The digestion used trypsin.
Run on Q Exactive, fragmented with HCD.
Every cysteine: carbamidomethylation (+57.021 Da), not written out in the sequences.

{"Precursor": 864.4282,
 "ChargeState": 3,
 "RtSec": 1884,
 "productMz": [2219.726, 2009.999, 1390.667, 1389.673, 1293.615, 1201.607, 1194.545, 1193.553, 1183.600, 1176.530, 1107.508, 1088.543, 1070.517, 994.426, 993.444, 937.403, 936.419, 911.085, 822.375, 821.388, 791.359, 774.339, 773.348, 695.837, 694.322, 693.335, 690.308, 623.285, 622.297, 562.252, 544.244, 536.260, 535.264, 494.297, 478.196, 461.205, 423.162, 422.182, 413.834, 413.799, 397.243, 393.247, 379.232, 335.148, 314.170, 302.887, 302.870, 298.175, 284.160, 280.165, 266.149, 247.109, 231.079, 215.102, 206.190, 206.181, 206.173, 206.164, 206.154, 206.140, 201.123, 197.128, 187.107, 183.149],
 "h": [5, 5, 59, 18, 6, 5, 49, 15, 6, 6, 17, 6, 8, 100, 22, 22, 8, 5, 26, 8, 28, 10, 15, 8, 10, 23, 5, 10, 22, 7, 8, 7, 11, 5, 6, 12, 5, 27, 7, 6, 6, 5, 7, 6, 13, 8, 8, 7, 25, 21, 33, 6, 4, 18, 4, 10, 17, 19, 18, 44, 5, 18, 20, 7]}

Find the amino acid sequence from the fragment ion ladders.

In neutral form, the 3+ precursor at m/z 864.4282 has a mass of 2590.263 Da.

From a start of water plus a proton (19.018), the y ions read from the C-terminal end:
y2 335.148: +316.130 = maybe C(+57.02) + R; order not shown
y3 422.182: +87.034 = S
y4 535.264: +113.082 = L/I
y5 622.297: +87.033 = S
y6 693.335: +71.038 = A
y7 822.375: +129.040 = perhaps E
y8 937.403: +115.028 = D
y9 994.426: +57.023 = G
y10 1107.508: +113.082 = L/I
y11 1194.545: +87.037 = S
y12 1293.615: +99.070 = V
y13 1390.667: +97.052 = P
Remaining mass between the last y ion and MH+: 1200.60 = residues not identified by this step

b ladder as read from the N-terminus, with a proton (1.007) as the base:
b2 215.102: +214.095 = maybe D + V; order not shown
b3 314.170: +99.068 = V
b4 461.205: +147.035 = M(+15.99)
b5 562.252: +101.047 = T
b6 690.308: +128.056 = Q
b7 791.359: +101.051 = T
b? 1201.607: +410.248 = residues not identified by this step

Result: (214.095 Da)VM[Oxidation]TQT(410.248 Da)PVSLGD(129.040 Da)ASLS(316.130 Da), incomplete where a mass is shown. Mass does not tell L from I, so L stands for either.

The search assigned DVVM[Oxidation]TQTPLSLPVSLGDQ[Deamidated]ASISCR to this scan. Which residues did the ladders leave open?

214.095: DV, 214.095 by calculation
410.248: PLSL, 410.253 by calculation
129.040: Q[Deamidated], 129.043 by calculation
316.130: C[Carbamidomethyl]R, 316.132 by calculation
The whole peptide comes to 2590.262 Da, against 2590.263 measured.

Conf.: 0.98
Matched peaks:
187.11  a2
197.13  PV internal
201.12  LS internal
215.10  b2
247.11  VM[Oxidation] internal
266.15  PVS-18 internal
280.17  PLS-18 internal
284.16  PVS internal
298.18  PLS internal
314.17  b3
335.15  y2
397.24  SLPV internal
422.18  y3
461.21  b4
478.20  M[Oxidation]TQT internal
535.26  y4
544.24  b5-18
562.25  b5
622.30  y5
690.31  b6
693.34  y6
695.84  y13(2+)
773.35  b7-18
774.34  b7-17
791.36  b7
822.38  y7
937.40  y8
994.43  y9
1070.52  b10-18
1107.51  y10
1176.53  y11-18
1183.60  b11-18
1194.55  y11
1201.61  b11
1293.62  y12
1390.67  y13